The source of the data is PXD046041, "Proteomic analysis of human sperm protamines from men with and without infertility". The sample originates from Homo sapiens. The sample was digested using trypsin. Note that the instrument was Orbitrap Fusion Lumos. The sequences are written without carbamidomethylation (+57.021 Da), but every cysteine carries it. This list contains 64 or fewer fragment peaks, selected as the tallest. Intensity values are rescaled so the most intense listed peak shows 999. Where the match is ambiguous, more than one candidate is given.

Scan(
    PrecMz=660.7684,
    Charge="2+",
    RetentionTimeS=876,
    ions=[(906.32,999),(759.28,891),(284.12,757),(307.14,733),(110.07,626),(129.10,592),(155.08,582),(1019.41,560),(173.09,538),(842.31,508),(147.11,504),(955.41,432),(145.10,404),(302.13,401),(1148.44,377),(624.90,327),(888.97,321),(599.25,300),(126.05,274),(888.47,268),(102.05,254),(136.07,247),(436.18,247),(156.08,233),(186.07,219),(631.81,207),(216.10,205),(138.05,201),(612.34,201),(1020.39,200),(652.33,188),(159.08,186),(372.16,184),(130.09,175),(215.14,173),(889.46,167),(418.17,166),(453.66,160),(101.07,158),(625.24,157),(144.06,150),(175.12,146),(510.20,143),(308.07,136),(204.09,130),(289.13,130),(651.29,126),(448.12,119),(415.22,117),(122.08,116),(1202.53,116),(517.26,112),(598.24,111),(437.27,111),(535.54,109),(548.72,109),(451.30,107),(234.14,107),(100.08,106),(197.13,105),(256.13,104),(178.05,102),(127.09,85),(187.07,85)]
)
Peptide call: ATEIM[Oxidation]CYECK
Match probability: 0.99
PTMs: oxidation on M5; Mass error: +2.0 ppm; Intensity explained: 61%; Backbone bonds with an ion: 9 of 9; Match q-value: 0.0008; From protein: Prostate and testis expressed protein 2 (PATE2, Q6UY27); Protein positions: 26-35; Precursor neutral mass: 1319.522 Da
Fragment ions: Imm-E = 102.05; y1-H2O = 129.10; y1-NH3 = 130.09; Imm-Y = 136.07; a2 = 145.10; y1 = 147.11; b2-H2O = 155.08; b2 = 173.09; b3-H2O = 284.12; y2-H2O = 289.13; b3 = 302.13; y2 = 307.14; internal M[Oxidation]C = 308.07; b4 = 415.22; y3-H2O = 418.17; y3 = 436.18; y6++ = 453.66; y7++ = 510.20; y4 = 599.25; y9++ = 625.24; y5 = 759.28; y6-CH4SO = 842.31; y6 = 906.32; y7-CH4SO = 955.41; y7 = 1019.41; y8 = 1148.44